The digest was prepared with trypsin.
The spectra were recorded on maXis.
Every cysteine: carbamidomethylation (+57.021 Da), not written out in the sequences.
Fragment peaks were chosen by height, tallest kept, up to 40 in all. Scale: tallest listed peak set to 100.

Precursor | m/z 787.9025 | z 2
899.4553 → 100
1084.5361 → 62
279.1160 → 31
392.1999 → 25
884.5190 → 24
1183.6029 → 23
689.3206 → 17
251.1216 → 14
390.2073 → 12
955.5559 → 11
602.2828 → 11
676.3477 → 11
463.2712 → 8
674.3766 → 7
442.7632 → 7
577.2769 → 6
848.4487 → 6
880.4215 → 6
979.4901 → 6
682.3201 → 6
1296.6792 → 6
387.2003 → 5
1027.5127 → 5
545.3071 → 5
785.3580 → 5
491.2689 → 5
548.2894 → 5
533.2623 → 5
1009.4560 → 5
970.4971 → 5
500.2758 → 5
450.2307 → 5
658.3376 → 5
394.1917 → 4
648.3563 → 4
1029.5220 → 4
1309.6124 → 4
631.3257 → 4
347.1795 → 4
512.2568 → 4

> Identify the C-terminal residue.
Arginine, i.e. R.

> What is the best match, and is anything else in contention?
1. FMLVGGAPLSPDSQR | high

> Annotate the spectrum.
a2 at 251.1216 | b2 at 279.1160 | y3 at 390.2073 | b3 at 392.1999 | y8++ at 450.2307 | a4 at 463.2712 | b4 at 491.2689 | b5 at 548.2894 | y5 at 602.2828 | a7 at 648.3563 | b7-H2O at 658.3376 | b7 at 676.3477 | y6 at 689.3206 | y8 at 899.4553 | y9 at 970.4971 | y10 at 1027.5127 | y11 at 1084.5361 | y12 at 1183.6029 | y13 at 1296.6792

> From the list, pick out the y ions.
y3, y5, y6, y8, y9, y10, y11, y12 and y13.

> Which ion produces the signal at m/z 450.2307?
The ion observed at m/z 450.2307 is y8++. It represents the last 8 residues (PLSPDSQR), charge 2+.